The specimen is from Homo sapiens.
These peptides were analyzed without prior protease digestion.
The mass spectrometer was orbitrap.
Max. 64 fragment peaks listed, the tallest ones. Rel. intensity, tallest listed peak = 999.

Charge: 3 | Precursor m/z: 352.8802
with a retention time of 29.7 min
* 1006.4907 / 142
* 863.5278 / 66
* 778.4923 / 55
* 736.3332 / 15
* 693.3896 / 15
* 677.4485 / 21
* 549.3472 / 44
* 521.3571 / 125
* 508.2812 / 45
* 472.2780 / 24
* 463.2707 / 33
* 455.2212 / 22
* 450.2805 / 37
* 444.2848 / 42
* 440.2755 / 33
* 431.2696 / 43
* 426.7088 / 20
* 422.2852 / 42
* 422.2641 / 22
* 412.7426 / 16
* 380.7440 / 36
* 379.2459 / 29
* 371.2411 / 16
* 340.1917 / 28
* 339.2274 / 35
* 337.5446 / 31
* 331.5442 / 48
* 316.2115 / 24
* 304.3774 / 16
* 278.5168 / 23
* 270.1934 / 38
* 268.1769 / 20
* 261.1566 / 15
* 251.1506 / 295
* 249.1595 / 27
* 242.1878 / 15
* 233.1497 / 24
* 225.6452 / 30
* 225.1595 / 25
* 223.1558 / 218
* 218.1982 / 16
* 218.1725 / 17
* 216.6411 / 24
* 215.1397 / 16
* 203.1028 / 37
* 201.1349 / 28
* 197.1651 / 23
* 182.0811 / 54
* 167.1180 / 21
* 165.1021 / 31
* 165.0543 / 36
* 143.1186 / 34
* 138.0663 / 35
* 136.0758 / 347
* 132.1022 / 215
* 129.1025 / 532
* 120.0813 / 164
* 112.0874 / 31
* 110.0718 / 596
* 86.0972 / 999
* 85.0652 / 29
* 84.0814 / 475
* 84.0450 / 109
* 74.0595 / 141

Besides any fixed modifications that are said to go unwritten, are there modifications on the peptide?
Yep: oxidation on M7.

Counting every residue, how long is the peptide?
Residue count: 9.

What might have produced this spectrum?
HLKAVKM[Oxidation]TL 0.99

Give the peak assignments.
132.1022 [y1], 233.1497 [y2], 508.2812 [y4], 251.1506 [b2], 379.2459 [b3], 450.2805 [b4], 225.6452 [b4^2+], 549.3472 [b5], 677.4485 [b6], 339.2274 [b6^2+], 412.7426 [b7^2+], 463.2707 [b8^2+], 215.1397 [y2-18], 444.2848 [y4-64], 216.6411 [b4-18^2+], 223.1558 [a2], 422.2852 [a4], 521.3571 [a5], 331.5442 [parent-64^3+], 242.1878 [internal-LK], 74.0595 [immonium T], 84.0814 [immonium K-17], 86.0972 [immonium L/I], 110.0718 [immonium H]

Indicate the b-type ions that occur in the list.
b2, b3, b4, b5, b6, b7 and b8.

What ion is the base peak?
The ion immonium L/I gives the peak at m/z 86.0972; it corresponds to the immonium ion of leucine or isoleucine.

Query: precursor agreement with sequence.
We calculate m/z 352.8793, so the error is +2.5 ppm.

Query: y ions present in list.
y1, y2 and y4.